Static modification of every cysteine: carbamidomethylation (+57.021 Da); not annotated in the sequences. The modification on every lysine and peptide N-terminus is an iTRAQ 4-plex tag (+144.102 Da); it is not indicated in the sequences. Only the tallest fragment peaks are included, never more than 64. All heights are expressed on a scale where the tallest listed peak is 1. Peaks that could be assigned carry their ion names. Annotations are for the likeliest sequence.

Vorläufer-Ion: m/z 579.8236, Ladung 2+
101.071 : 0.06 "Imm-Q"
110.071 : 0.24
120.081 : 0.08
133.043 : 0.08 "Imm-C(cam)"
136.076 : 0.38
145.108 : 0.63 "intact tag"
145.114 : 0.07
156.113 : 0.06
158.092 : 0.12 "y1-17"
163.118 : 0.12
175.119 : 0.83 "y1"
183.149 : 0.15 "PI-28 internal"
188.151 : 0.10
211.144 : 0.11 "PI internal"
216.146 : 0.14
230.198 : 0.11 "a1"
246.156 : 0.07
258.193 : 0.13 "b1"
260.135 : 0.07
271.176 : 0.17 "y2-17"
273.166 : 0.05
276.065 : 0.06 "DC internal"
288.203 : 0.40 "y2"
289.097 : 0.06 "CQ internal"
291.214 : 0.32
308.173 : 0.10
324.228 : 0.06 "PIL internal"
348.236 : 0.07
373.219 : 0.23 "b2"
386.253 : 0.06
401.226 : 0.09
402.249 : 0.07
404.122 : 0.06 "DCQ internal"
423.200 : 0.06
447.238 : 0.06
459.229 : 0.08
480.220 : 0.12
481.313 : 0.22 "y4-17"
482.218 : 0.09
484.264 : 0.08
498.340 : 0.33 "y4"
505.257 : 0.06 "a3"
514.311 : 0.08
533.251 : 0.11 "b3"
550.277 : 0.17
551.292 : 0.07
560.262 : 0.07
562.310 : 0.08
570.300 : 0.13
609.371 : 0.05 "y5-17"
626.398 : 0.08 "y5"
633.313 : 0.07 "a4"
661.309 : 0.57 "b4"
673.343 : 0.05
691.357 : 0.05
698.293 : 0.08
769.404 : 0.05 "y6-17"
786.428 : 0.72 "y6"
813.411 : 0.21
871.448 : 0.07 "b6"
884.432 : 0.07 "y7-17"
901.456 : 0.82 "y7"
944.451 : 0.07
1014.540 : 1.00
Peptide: IDCQPILR
Conf.: very high
Close rivals: -
Formula: C47[13C]3H87N14[15N]O14S; Precursor mass error: -1.9 ppm; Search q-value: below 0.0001; Precursor neutral mass: 1157.633 Da

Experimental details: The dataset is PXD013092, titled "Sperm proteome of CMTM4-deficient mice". The sample comes from Mus musculus. The peptides come from proteins digested with trypsin. Spectra from Q Exactive.